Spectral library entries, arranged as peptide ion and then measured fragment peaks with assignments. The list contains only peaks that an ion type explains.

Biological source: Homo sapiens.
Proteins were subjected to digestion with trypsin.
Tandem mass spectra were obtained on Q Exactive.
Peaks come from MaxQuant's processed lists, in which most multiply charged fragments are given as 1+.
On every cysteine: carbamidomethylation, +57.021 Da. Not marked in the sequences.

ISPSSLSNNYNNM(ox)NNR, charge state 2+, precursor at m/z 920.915
201.12[9] b(2)+
254.11[49] int(SPS-H2O)
272.12[21] int(SPS)
367.20[10] b(4)-H2O+
403.21[13] y(3)+
454.23[8] b(5)-H2O+
472.24[8] b(5)+
486.24[5] y(4)-CH4SO+
550.24[4] y(4)+
664.28[11] y(5)+
714.33[26] y(6)-CH4SO+
778.32[25] y(6)+
877.39[24] y(7)-CH4SO+
941.39[13] y(7)+
991.44[30] y(8)-CH4SO+
1055.44[14] y(8)+
1105.48[39] y(9)-CH4SO+
1169.48[12] y(9)+
1192.51[100] y(10)-CH4SO+
1239.49[5] y(10)-NH3+
1256.50[36] y(10)+
1369.59[4] y(11)+
1392.63[19] y(12)-CH4SO+
Estimated probability: 99%

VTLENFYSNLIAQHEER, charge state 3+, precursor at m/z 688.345
183.11[16] b(2)-H2O+
187.14[18] int(TL-CO)
197.13[2] int(TL-H2O)
201.12[14] b(2)+
202.08[7] int(SN)
215.14[12] int(TL)
226.08[6] int(EN-H2O)
234.12[14] int(NF-CO)
243.13[14] int(LE)
244.09[8] int(EN)
262.12[5] int(NF)
296.20[12] b(3)-H2O+
304.16[16] y(2)+
315.17[7] int(SNL)
357.18[6] int(LEN)
365.15[3] int(YSN)
373.15[5] int(ENF-H2O)
391.16[3] int(ENF)
425.18[7] int(NFY)
433.21[10] y(3)+
570.26[27] y(4)+
680.33[8] y(11)++
698.32[21] y(5)+
769.36[100] y(6)+
882.44[71] y(7)+
995.53[22] y(8)+
1109.57[25] y(9)+
1178.58[7] y(10)-H2O+
1196.60[75] y(10)+
1359.66[32] y(11)+
1506.73[5] y(12)+
Estimated probability: 99%

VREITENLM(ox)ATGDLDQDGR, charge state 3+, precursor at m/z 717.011
191.08[3] int(M(ox)A-CO)
219.08[6] int(M(ox)A)
226.08[4] int(EN-H2O)
232.14[39] y(2)+
239.15[7] b(2)-NH3+
244.09[5] int(EN)
274.10[3] int(TGD)
347.17[3] y(3)+
368.19[3] b(3)-NH3+
385.22[4] b(3)+
458.20[4] y(4)-NH3+
470.31[3] a(4)+
475.23[29] y(4)+
498.30[7] b(4)+
590.25[18] y(5)+
599.35[8] b(5)+
700.40[7] a(6)+
703.34[43] y(6)+
728.39[28] b(6)+
814.44[7] a(7)+
818.36[14] y(7)+
825.42[5] b(7)-NH3+
842.44[100] b(7)+
875.38[46] y(8)+
927.53[35] a(8)+
955.52[40] b(8)+
976.43[30] y(9)+
1029.46[8] y(10)-H2O+
1047.47[40] y(10)+
1102.56[4] b(9)+
1130.51[9] y(11)-CH4SO+
Estimated probability: 99%

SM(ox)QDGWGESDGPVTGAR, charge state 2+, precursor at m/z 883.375
235.07[4] b(2)+
303.18[6] y(3)+
404.23[7] y(4)+
600.35[5] y(6)+
640.35[5] y(7)-NH3+
657.37[100] y(7)+
772.40[4] y(8)+
859.43[35] y(9)+
1045.49[61] y(11)+
1231.59[11] y(12)+
1288.60[25] y(13)+
Estimated probability: 99%